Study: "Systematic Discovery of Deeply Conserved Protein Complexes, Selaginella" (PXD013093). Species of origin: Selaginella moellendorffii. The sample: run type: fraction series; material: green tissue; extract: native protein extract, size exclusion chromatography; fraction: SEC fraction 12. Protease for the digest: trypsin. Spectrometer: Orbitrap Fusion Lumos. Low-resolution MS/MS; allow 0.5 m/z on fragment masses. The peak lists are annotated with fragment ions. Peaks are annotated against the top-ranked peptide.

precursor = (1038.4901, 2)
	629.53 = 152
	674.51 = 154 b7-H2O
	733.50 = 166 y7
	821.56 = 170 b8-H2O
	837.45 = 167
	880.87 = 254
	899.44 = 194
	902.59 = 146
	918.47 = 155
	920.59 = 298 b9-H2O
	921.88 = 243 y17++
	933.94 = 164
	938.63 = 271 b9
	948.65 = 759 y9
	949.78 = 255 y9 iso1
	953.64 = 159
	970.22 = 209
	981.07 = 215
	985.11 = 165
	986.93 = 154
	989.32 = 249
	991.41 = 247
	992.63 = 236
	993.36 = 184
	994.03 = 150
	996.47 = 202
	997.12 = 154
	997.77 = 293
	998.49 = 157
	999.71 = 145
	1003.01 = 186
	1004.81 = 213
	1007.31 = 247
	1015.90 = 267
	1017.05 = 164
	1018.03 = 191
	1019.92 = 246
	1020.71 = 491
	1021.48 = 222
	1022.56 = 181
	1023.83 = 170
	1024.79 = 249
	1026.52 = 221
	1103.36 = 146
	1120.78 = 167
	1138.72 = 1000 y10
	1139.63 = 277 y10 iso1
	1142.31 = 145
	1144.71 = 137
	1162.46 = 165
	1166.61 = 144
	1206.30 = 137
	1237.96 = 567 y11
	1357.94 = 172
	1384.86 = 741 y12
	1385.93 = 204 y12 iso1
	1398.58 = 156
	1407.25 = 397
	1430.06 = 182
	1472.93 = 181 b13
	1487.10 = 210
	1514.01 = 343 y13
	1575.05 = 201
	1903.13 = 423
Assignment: SFGSALEFVW(+3.99)SQEGDSAVR
How sure: low, 40%